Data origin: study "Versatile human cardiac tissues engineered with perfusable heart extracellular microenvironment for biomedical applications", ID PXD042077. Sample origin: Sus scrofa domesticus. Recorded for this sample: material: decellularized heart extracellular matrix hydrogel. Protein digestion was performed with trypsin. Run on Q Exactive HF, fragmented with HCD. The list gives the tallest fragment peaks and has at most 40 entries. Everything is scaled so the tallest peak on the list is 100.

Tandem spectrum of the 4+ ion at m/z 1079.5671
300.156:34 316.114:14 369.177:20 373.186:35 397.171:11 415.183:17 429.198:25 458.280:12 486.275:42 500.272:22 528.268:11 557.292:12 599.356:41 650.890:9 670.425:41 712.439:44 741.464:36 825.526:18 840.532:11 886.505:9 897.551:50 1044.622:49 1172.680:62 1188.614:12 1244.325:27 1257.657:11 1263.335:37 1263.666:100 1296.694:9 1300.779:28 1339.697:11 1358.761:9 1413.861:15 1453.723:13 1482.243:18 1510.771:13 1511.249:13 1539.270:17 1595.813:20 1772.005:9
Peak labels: 300.156 b(2) | 316.114 internal EEG | 373.186 internal PQF | 415.183 internal EEGV | 429.198 b(3) | 486.275 internal PQFL | 599.356 internal PQFLI | 650.890 y(12)++ | 670.425 y(6) | 712.439 internal PQFLIL | 741.464 y(7) | 840.532 y(8) | 886.505 y(17)++ | 897.551 y(9) | 1044.622 y(10) | 1172.680 y(11) | 1244.325 y(35)+++ | 1300.779 y(12) | 1413.861 y(13) | 1453.723 y(28)++ | 1772.005 y(17)
Candidates, best first:
- (cam)-IEEGVPQFLILISSGKSDDEVDDSAAELKQFGVAPLTIAR	outside chance, 35%
- another sequence or form	favoured, 65%
Neutral mass: 4314.239 Da